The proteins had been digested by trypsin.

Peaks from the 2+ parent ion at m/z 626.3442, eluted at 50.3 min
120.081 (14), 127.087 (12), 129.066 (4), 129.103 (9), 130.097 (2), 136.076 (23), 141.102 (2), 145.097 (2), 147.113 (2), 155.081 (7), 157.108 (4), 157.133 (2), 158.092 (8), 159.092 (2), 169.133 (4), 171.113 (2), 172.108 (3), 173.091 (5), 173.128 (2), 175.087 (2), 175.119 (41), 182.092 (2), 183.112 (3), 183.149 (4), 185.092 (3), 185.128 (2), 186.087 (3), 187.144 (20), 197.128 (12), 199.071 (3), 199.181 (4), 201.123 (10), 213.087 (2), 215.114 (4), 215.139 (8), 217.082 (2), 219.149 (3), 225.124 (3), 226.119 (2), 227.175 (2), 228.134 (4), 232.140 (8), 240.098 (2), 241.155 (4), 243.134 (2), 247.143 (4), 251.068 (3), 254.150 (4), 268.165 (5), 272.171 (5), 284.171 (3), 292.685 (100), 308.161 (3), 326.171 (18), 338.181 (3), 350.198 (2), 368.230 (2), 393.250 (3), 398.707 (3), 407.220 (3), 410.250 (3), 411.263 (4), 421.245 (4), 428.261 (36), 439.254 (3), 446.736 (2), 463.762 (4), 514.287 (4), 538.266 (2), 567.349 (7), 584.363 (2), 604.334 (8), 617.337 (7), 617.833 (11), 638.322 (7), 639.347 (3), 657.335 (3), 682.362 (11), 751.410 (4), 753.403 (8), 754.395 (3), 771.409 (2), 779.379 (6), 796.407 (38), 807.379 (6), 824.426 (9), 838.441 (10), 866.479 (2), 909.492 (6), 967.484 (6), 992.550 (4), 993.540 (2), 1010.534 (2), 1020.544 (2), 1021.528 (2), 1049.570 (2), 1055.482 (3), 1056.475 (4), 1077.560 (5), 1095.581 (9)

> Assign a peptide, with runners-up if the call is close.
- [Gln->pyro-Glu]-QITINDRPVGR | 99%

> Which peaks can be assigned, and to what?
mz,ion
157.108,y1-18
158.092,y1-17
175.119,y1
187.144,int IT-28
197.128,a2
215.114,y2-17
215.139,int IT
225.124,b2
228.134,int IN
232.140,y2
254.150,int PVG
284.171,y5-17^2
292.685,y5^2
308.161,b3-18
326.171,b3
350.198,y6^2
398.707,y7-17^2
407.220,y7^2
410.250,y4-18
411.263,a4
421.245,b4-18
428.261,y4
439.254,b4
463.762,y8^2
514.287,y9^2
584.363,y5
617.337,parent-18^2
617.833,parent-17^2
682.362,y6-17
796.407,y7-17
824.426,b7
909.492,y8-17
992.550,a9
1010.534,y9-17
1020.544,b9
1049.570,a10
1077.560,b10

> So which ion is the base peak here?
Peak m/z 292.685 -> y5^2: the last 5 residues (RPVGR), charge 2+.

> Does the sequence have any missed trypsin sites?
Missed cleavages: none.

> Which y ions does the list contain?
y1, y2, y4, y5, y6, y7, y8 and y9.